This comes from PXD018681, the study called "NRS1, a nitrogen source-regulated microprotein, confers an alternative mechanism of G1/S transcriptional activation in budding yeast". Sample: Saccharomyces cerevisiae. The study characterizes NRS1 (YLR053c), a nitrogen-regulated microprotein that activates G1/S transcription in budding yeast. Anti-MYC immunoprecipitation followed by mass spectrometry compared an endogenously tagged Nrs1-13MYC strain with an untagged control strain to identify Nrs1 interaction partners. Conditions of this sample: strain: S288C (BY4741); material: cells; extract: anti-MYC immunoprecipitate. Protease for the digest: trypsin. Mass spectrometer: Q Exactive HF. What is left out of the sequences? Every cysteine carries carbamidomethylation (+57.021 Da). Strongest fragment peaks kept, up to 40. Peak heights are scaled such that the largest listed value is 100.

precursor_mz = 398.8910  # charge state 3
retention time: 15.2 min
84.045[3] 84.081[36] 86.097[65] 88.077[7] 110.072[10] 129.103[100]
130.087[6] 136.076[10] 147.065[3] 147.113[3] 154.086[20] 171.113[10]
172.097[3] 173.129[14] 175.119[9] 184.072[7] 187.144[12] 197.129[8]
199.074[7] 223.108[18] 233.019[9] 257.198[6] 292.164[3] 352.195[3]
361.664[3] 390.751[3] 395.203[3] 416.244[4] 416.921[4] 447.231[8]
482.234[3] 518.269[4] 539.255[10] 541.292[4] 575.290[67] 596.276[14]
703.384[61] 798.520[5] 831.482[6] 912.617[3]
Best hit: ISYKKGAASNR
Chance of being right: 0.99
Other candidates: none in contention
Modifications: none
Precursor mass error: -0.4 ppm
Bond coverage: 7 of 10
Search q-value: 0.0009
Order taken from the database: S2-Y3, A8-N10
Matched peaks: 84.08 [imm K-NH3]; 86.10 [imm L/I]; 136.08 [imm Y]; 173.13 [a2]; 175.12 [y1]; 257.20 [internal-KK]; 292.16 [internal-YK]; 352.20 [y7^2+]; 416.24 [y8^2+]; 447.23 [y4]; 518.27 [y5]; 541.29 [y10^2+]; 575.29 [y6]; 703.38 [y7]; 831.48 [y8]